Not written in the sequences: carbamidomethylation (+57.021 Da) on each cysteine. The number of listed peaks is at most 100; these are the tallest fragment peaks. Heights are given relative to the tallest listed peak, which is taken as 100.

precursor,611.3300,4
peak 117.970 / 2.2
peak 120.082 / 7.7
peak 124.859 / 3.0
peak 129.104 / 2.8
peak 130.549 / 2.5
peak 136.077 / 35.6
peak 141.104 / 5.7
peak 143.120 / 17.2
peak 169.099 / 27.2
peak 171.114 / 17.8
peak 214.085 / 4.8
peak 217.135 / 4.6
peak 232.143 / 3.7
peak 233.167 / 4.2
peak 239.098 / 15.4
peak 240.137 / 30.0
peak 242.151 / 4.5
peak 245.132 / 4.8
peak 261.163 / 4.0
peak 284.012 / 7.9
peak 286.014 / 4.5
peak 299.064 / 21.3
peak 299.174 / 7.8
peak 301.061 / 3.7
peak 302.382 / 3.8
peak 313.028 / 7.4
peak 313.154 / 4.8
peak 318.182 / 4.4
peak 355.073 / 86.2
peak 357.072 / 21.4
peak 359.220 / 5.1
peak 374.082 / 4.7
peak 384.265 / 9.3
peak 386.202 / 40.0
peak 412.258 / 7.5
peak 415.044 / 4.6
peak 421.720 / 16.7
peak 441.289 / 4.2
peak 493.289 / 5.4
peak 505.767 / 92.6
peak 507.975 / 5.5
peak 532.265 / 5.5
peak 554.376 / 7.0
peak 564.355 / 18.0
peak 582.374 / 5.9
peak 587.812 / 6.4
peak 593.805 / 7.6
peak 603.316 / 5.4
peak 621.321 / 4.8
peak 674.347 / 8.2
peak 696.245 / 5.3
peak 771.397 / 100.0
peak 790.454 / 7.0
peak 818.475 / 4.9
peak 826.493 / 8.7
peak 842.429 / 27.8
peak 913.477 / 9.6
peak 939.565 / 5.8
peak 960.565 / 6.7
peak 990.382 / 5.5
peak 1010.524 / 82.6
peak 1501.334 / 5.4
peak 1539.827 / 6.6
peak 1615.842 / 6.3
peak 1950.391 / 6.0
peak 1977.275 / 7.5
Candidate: GLAGLGIPFLYGSSVPAAPAAYHGR 99%
Chemical formula: C114H172N30O30; Explained intensity: 66%; Protein match: Sterile alpha motif domain-containing protein 7 (SAMD7, Q7Z3H4); Protein positions: 118-142; Organism: Homo sapiens; Neutral mass: 2441.291 Da; Stretches of unproven order: G1-L2, G6-I7, P8-F9, Y11-V15, Y22-H23, G24-R25
Peak labels:
* 232.14 = y2+
* 532.27 = y4+
* 674.35 = y6+
* 771.40 = y7+
* 386.20 = y7++
* 842.43 = y8+
* 421.72 = y8++
* 913.48 = y9+
* 1010.52 = y10+
* 505.77 = y10++
* 171.11 = b2+
* 242.15 = b3+
* 299.17 = b4+
* 412.26 = b5+
* 582.37 = b7+
* 826.49 = b9+
* 939.57 = b10+
* 564.36 = b7-H2O+
* 143.12 = a2+
* 384.27 = a5+
* 141.10 = int(PA-CO)
* 169.10 = int(PA)
* 217.14 = int(PF-CO)
* 233.17 = int(FL-CO)
* 240.14 = int(PAA)
* 245.13 = int(PF)
* 261.16 = int(FL)
* 120.08 = immonium F
* 136.08 = immonium Y

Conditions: Derived from Homo sapiens. The digest was prepared with trypsin. The fragments were produced by HCD.